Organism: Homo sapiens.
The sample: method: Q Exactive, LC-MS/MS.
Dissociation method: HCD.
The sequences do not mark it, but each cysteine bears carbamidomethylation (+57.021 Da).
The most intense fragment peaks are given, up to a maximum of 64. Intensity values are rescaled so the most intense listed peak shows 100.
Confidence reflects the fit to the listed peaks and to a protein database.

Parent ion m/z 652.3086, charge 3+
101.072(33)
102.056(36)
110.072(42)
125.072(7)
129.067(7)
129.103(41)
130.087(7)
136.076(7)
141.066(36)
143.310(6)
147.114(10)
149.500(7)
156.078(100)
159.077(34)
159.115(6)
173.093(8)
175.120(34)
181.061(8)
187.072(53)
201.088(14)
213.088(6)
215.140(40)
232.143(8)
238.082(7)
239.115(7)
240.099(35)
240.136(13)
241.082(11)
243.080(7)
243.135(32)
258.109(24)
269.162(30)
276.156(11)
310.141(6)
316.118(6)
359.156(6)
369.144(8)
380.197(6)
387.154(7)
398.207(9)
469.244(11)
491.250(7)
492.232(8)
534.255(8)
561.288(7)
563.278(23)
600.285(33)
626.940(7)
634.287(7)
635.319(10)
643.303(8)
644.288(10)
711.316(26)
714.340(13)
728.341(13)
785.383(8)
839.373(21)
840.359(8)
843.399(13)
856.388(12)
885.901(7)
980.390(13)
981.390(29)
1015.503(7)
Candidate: ADAEKAQEQQQQMAELH
Reliability: 0.99
Formula: C79H127N25O31S; Calculated mass: 1953.8851 Da; Precursor error: +9.7 ppm; Matched intensity: 61%; Backbone bonds with an ion: 12 of 16; From protein: Ribosome-binding protein 1 (RRBP1, Q9P2E9); Protein positions: 903-919; Neutral mass: 1953.904 Da; Order not fixed by the main ion series: A1-D2, K5-Q7
Matched peaks:
* 156.078 = y1
* 269.162 = y2
* 398.207 = y3
* 469.244 = y4
* 600.285 = y5
* 728.341 = y6
* 856.388 = y7
* 187.072 = b2
* 258.109 = b3
* 387.154 = b4
* 714.340 = b7
* 843.399 = b8
* 380.197 = y3-H2O
* 711.316 = y6-NH3
* 839.373 = y7-NH3
* 240.099 = b3-H2O
* 369.144 = b4-H2O
* 159.077 = a2
* 359.156 = a4
* 173.093 = internal-AE-CO
* 201.088 = internal-AE
* 215.140 = internal-EL-CO
* 243.135 = internal-EL
* 316.118 = internal-DAE
* 101.072 = imm. Q
* 102.056 = imm. E
* 110.072 = imm. H